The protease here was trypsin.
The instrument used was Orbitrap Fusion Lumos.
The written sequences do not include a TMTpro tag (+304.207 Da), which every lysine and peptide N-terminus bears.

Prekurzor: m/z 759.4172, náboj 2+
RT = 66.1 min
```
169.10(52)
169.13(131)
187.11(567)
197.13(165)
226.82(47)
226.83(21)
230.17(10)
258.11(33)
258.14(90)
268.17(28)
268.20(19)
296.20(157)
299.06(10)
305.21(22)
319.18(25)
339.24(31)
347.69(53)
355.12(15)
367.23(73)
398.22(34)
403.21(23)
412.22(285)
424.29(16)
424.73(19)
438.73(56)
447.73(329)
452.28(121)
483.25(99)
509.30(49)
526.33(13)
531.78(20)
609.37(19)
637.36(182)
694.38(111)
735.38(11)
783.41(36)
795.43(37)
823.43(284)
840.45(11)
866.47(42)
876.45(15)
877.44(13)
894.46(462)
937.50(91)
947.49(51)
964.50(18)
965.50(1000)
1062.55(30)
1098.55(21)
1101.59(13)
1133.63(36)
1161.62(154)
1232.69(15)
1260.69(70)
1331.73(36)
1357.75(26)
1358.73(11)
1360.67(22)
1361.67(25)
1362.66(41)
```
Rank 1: FGQGEAAPVVAPA
Reliability: 0.99
Chemical formula: C63[13C]7H109N15[15N]2O20
Calculated monoisotopic mass: 1516.8210 Da
Error: -0.8 ppm
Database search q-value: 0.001
Observed mass: 1516.820 Da
Cleavage: one end was not made by the enzyme
Assignments: 169.10 (y(2)-H2O), 169.13 (int. PV-CO), 187.11 (y(2)), 197.13 (int. PV), 258.11 (int. GEA), 258.14 (y(3)), 268.17 (int. APV), 296.20 (int. PVV), 305.21 (intact tag), 367.23 (int. APVV), 424.29 (a(1)), 452.28 (b(1)), 509.30 (b(2)), 609.37 (a(3)), 637.36 (b(3)), 694.38 (b(4)), 795.43 (a(5)), 823.43 (b(5)), 866.47 (a(6)), 876.45 (b(6)-H2O), 877.44 (b(6)-NH3), 894.46 (b(6)), 937.50 (a(7)), 947.49 (b(7)-H2O), 965.50 (b(7)), 1062.55 (b(8)), 1133.63 (a(9)), 1161.62 (b(9)), 1232.69 (a(10)), 1260.69 (b(10)), 1331.73 (b(11))